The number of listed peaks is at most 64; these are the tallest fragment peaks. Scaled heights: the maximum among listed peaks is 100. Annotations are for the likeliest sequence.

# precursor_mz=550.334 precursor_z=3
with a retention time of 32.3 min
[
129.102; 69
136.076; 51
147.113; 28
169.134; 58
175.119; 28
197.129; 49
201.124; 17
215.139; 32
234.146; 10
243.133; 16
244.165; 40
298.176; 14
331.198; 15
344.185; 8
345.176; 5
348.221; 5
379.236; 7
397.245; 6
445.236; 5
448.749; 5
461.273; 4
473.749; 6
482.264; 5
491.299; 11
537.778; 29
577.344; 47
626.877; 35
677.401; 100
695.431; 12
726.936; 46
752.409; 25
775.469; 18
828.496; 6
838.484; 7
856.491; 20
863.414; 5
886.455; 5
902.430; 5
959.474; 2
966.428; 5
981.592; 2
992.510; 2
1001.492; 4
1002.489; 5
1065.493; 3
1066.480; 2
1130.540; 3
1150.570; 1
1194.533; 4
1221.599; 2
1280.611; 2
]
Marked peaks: 169.13 = a_2; 175.12 = y_1; 197.13 = b_2; 201.12 = int(VT); 298.18 = int(PVT); 348.22 = y_6 2+; 379.24 = b_4-H2O; 397.25 = b_4; 491.30 = y_9 2+; 577.34 = y_11 2+; 626.88 = y_12 2+; 677.40 = y_13 2+; 695.43 = y_6; 726.94 = y_14 2+; 775.47 = y_15 2+; 981.59 = y_9
Proposed peptides:
1. VPVTVTAASKPGLRPR: 99%
Modifications: none | Calculated mass: 1647.9784 Da | Share of listed intensity explained: 51% | Cleavages seen: 8 of 15 | Protein: G2/mitotic-specific cyclin-B1 (Ccnb1, P24860) | Position in protein: 27-42 | Species: Mus musculus | Order not shown by the fragments: T6-A7, A8-K10, P11-P15

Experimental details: The sample was obtained from Mus musculus. Experimental condition: material: nuclear extract; extract: GFP-trap immunoprecipitate. The peptides come from proteins digested with trypsin. Acquisition: HCD on Q Exactive HF-X.